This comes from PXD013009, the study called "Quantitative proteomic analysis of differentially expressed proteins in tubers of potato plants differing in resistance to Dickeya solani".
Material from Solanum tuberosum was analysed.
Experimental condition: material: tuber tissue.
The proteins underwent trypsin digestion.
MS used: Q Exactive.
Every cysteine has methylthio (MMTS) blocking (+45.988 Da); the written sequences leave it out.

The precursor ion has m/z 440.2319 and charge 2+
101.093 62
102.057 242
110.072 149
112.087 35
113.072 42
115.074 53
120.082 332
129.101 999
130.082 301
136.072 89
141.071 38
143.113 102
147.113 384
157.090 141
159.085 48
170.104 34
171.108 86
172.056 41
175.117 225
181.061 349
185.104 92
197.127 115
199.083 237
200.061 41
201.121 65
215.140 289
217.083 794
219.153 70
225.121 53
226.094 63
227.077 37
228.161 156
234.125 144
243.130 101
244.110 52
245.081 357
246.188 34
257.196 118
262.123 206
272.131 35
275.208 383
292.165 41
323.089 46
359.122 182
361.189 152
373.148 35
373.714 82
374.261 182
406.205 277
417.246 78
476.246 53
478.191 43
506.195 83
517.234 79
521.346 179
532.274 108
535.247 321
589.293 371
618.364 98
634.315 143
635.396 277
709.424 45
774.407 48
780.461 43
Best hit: DENFVKK [95%]
Molecular formula: C39H62N10O13; Calculated mass: 878.4498 Da; Error: -0.6 ppm; Intensity explained: 46%; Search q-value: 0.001; Residues whose order the peaks leave open: D1-E2
Matched peaks: 147.11 y(1), 275.21 y(2), 521.35 y(4), 635.40 y(5), 245.08 b(2), 359.12 b(3), 506.20 b(4), 129.10 y(1)-H2O, 257.20 y(2)-H2O, 618.36 y(5)-NH3, 373.71 y(6)-H2O++, 217.08 a(2), 361.19 NFV internal, 102.06 immonium E, 120.08 immonium F